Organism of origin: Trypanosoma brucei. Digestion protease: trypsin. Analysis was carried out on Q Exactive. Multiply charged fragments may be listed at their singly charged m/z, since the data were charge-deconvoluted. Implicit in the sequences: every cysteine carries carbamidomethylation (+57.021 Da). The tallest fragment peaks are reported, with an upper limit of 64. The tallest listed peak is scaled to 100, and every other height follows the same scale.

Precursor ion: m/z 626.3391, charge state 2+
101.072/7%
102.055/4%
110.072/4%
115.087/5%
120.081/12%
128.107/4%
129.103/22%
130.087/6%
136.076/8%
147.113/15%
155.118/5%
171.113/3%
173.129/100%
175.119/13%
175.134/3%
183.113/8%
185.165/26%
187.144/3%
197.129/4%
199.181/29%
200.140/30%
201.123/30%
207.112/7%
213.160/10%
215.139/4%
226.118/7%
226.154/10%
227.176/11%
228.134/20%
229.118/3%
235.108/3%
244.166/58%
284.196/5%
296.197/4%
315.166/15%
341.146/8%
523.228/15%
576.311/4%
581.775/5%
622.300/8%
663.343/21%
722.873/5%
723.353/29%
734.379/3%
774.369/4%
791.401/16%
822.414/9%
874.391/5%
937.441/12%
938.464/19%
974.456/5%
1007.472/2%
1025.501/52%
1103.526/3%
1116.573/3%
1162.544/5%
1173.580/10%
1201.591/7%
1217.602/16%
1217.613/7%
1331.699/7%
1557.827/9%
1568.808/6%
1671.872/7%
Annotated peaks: y(1) 175.119, y(5) 576.311, y(6) 663.343, y(7) 791.401, y(8) 938.464, y(9) 1025.501, b(2) 227.176, y(7)-NH3 774.369, b(3)-H2O 296.197, a(2) 199.181, immonium Q 101.072, immonium F 120.081
Top candidate: LLSFQSNSSIR
Confidence: near certain, 99%
Close rivals: none in contention
Mods: none
Chemical formula: C54H90N16O18
Bond coverage: 6 of 10
Protein's organism: Trypanosoma brucei
Measured neutral mass: 1250.664 Da